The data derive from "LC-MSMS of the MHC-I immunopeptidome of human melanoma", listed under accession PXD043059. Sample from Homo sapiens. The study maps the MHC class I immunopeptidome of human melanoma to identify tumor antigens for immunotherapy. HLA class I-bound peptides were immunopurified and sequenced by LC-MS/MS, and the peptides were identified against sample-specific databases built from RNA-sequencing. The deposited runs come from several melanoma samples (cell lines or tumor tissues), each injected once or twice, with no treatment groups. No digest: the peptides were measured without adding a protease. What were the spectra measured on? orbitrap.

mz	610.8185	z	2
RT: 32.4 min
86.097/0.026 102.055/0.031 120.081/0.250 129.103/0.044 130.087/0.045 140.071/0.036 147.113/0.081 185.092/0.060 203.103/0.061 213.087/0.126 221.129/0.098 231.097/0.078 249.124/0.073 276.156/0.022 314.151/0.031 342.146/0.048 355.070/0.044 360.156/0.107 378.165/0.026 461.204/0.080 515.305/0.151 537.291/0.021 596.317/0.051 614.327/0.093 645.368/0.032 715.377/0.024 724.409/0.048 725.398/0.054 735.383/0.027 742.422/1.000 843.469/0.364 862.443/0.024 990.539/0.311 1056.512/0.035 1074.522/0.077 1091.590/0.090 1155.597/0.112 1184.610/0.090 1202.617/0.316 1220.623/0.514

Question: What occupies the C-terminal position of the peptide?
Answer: Lysine (K)

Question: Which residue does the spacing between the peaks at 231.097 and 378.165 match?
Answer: Observed difference: 147.068. Matching residue: phenylalanine (F). Residue mass: 147.068.

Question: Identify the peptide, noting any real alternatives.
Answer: ETFTPNRVEK
Match confidence: 99%

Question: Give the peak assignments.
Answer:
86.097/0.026 [?] 102.055/0.031 [a1] 120.081/0.250 [imm. F] 129.103/0.044 [y1-H2O] 130.087/0.045 [y1-NH3] 140.071/0.036 [?] 147.113/0.081 [y1] 185.092/0.060 [?] 203.103/0.061 [a2] 213.087/0.126 [b2-H2O] 221.129/0.098 [TF-CO internal] 231.097/0.078 [b2] 249.124/0.073 [TF internal] 276.156/0.022 [y2] 314.151/0.031 [?] 342.146/0.048 [?] 355.070/0.044 [?] 360.156/0.107 [b3-H2O] 378.165/0.026 [b3] 461.204/0.080 [b4-H2O] 515.305/0.151 [?] 537.291/0.021 [y9-H2O 2+] 596.317/0.051 [PNRVE internal] 614.327/0.093 [?] 645.368/0.032 [y5] 715.377/0.024 [?] 724.409/0.048 [y6-H2O] 725.398/0.054 [y6-NH3] 735.383/0.027 [?] 742.422/1.000 [y6] 843.469/0.364 [y7] 862.443/0.024 [?] 990.539/0.311 [y8] 1056.512/0.035 [b9-H2O] 1074.522/0.077 [b9] 1091.590/0.090 [y9] 1155.597/0.112 [?] 1184.610/0.090 [?] 1202.617/0.316 [?] 1220.623/0.514 [parent]

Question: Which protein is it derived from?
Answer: Mis18-binding protein 1 (MIS18BP1, Q6P0N0), residues 146 to 155.